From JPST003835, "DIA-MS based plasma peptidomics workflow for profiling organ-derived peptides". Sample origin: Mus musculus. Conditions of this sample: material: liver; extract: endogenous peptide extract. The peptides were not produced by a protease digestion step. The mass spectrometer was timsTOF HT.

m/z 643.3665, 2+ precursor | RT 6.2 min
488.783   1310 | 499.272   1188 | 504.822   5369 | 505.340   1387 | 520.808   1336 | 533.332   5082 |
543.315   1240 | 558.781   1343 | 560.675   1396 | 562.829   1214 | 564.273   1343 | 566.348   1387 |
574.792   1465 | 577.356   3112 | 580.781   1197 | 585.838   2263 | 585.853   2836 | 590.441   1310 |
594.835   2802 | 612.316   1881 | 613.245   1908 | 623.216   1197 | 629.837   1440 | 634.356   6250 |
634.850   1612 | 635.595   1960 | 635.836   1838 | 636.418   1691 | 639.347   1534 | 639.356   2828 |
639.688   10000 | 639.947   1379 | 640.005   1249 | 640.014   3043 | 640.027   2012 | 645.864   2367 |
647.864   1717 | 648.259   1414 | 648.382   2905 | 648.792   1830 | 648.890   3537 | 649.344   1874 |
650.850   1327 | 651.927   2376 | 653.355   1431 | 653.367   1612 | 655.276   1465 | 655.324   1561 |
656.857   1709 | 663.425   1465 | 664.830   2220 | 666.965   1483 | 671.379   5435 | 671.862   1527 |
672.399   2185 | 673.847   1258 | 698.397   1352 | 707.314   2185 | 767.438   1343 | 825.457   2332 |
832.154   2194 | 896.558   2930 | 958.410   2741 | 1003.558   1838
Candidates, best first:
1) PGKLRSGAKLGSD	highly likely
Theoretical neutral mass: 1284.7150 Da | Precursor error: +2.7 ppm | Share of listed intensity explained: 19% | Backbone bonds with an ion: 5 of 12 | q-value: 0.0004 | Protein: Nucleolar RNA helicase 2 (Ddx21, Q9JIK5) | Taxon: Mus musculus | Neutral mass: 1284.718 Da | Stretches of unproven order: G2-K3, L4-A8, K9-L10, S12-D13
Explained peaks:
- 634.356: precursor-H2O^2
- 504.822: b10^2
- 533.332: b11^2
- 594.835: y12^2
- 585.838: y12-H2O^2
- 1003.558: y10
- 634.850: precursor-NH3^2
- 767.438: b8